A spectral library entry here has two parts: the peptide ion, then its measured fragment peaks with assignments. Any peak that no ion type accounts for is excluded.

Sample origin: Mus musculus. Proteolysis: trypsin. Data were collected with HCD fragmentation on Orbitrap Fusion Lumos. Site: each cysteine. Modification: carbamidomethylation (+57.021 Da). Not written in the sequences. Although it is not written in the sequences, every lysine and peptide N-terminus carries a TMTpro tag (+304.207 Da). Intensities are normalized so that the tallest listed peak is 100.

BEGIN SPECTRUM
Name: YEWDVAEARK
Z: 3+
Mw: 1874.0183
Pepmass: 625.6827
#m/z, norm. int., ion
136.08, 24, Imm-Y
159.09, 14, Imm-W
305.21, 46, cleaved tag
339.73, 53, y3++
451.32, 66, y1
468.28, 26, b1
489.31, 100, y6++
597.32, 30, b2
639.86, 17, y8++
661.43, 16, y3-NH3
678.46, 15, y3
704.38, 12, y9++
878.54, 13, y5
898.43, 90, b4
977.61, 18, y6
997.49, 12, b5
1197.57, 13, b7
1278.71, 14, y8
1407.76, 14, y9
END SPECTRUM
Confidence: 99%